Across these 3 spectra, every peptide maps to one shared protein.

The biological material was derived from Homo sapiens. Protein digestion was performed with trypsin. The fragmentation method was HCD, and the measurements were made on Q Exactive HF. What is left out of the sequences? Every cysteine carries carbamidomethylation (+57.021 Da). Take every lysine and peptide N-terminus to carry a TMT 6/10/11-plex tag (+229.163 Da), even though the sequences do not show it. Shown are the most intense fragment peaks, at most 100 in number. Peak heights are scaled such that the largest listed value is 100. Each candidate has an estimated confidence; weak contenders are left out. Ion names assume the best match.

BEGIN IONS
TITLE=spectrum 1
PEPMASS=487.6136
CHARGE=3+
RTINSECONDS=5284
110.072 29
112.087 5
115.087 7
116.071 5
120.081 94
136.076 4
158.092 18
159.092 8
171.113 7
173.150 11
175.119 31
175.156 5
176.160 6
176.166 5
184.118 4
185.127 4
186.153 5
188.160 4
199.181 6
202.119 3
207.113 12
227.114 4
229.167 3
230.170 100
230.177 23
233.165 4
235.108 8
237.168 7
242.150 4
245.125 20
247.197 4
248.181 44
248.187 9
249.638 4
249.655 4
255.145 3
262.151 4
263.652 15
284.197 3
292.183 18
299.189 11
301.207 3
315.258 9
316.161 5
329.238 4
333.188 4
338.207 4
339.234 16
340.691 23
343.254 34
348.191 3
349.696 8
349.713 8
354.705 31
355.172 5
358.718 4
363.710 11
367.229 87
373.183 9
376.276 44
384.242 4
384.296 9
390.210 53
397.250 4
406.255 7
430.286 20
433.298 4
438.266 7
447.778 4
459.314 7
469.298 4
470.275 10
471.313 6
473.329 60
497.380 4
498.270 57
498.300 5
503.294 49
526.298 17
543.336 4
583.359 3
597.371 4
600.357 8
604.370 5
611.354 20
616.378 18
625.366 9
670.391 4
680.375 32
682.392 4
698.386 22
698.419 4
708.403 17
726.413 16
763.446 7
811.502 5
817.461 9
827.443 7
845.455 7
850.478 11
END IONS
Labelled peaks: y1+ (175.119), y2+ (262.151), y3+ (333.188), y4+ (390.210), y5+ (503.294), y6+ (616.378), y7+ (763.446), y8+ (850.478), b1+ (367.229), b1++ (184.118), b2+ (498.270), b2++ (249.638), b3+ (611.354), b4+ (698.386), b4++ (349.696), b5+ (845.455), y1-NH3+ (158.092), y2-NH3+ (245.125), y3-NH3+ (316.161), y4-NH3+ (373.183), b4-H2O+ (680.375), b4-H2O++ (340.691), b5-H2O+ (827.443), a1+ (339.234), a2+ (470.275), a3+ (583.359), a4+ (670.391), a5+ (817.461), int. LG (171.113), int. SF-CO (207.113), int. SF (235.108), int. LGA (242.150), int. LLG (284.197), int. ISF (348.191), imm H (110.072), imm R-NH3 (112.087), imm F (120.081), tag ion (230.170)
Possible identities:
  HMISFLLGASR, probability 0.99

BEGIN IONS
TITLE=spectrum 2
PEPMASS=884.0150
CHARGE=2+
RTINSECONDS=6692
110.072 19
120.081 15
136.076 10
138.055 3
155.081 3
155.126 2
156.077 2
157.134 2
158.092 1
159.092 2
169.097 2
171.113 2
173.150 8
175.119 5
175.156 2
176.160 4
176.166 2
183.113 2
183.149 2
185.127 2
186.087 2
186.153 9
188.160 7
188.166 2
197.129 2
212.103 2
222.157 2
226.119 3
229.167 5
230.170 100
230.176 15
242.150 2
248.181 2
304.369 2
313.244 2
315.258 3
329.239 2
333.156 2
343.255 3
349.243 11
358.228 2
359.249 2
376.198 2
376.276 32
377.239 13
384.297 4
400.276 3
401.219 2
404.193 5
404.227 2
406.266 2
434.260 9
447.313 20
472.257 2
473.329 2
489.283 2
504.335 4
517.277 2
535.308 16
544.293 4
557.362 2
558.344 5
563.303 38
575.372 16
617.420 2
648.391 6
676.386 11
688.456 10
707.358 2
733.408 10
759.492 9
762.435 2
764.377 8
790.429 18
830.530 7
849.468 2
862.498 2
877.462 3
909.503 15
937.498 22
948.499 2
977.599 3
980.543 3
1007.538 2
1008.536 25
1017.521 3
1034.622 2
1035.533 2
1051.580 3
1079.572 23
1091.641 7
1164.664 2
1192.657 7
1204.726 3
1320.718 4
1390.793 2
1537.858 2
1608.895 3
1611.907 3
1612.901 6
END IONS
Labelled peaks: y1+ (376.276), y2+ (447.313), y3+ (575.372), y4+ (688.456), y5+ (759.492), y6+ (830.530), y7+ (977.599), y8+ (1034.622), y9+ (1091.641), y10+ (1204.726), y12+ (1390.793), b1+ (377.239), b2+ (434.260), b3+ (563.303), b4+ (676.386), b5+ (733.408), b6+ (790.429), b7+ (937.498), b8+ (1008.536), b9+ (1079.572), b10+ (1192.657), b11+ (1320.718), y1-NH3+ (359.249), y3-H2O+ (557.362), y3-NH3+ (558.344), a1+ (349.243), a2+ (406.266), a3+ (535.308), a4+ (648.391), a6+ (762.435), a7+ (909.503), a8+ (980.543), a9+ (1051.580), a10+ (1164.664), int. AI-CO (157.134), int. LG (171.113), int. AI (185.127), int. IQ (242.150), int. GGFA (333.156), imm F (120.081), tag ion (230.170)
Possible identities:
  FGELGGFAAIQAK, probability 0.99

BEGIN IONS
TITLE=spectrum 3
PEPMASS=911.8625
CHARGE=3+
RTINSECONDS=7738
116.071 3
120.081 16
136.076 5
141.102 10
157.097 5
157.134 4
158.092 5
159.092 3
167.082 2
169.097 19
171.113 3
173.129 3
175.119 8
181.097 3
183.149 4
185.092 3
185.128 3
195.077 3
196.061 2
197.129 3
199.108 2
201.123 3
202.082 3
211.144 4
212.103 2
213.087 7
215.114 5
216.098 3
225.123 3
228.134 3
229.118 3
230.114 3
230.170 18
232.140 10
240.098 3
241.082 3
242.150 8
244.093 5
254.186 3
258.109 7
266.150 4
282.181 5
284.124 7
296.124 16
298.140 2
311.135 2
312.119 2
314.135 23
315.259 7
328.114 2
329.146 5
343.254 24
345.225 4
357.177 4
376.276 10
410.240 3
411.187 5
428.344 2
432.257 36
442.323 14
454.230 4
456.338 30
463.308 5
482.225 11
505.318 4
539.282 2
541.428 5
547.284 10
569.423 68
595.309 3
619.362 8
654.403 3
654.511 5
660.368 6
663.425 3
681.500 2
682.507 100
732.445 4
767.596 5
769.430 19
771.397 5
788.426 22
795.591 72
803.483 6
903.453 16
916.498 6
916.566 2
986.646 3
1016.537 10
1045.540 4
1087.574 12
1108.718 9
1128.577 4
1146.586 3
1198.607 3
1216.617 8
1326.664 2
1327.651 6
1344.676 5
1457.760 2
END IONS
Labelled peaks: y1+ (175.119), y2+ (232.140), y3+ (345.225), y4+ (432.257), y5+ (547.284), y6+ (660.368), y7+ (788.426), y8+ (903.453), y9+ (1016.537), y10+ (1087.574), y11+ (1216.617), y12+ (1344.676), y13+ (1457.760), b1+ (343.254), b2+ (456.338), b3+ (569.423), b4+ (682.507), b5+ (795.591), b8+ (1108.718), y1-NH3+ (158.092), y2-NH3+ (215.114), y7-NH3+ (771.397), y11-H2O+ (1198.607), y12-H2O+ (1326.664), y12-NH3+ (1327.651), a1+ (315.259), a2+ (428.344), a3+ (541.428), a4+ (654.511), a5+ (767.596), int. PA-CO (141.102), int. AI-CO (157.134), int. PA (169.097), int. LG (171.113), int. SL-CO (173.129), int. PT-H2O (181.097), int. IP-CO (183.149), int. DP-CO (185.092), int. AI (185.128), int. PT (199.108), int. SL (201.123), int. IP (211.144), int. DP (213.087), int. DQ-CO (216.098), int. LD (229.118), int. QE-CO (230.114), int. QE-H2O (240.098), int. IQ (242.150), int. DQ (244.093), int. QE (258.109), int. PAI (282.181), int. DPA (284.124), int. PTD-H2O (296.124), int. QEA-H2O (311.135), int. PTD (314.135), int. QEA (329.146), int. LDQ (357.177), int. PAIQ (410.240), int. PTDP (411.187), int. PTDPA (482.225), int. PAIQE (539.282), int. PTDPAI (595.309), tag ion (230.170)
Possible identities:
  LLLLIPTDPAIQEALDQLDSLGR, probability 0.99

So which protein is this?
Ubiquitin carboxyl-terminal hydrolase 24 (USP24, Q9UPU5).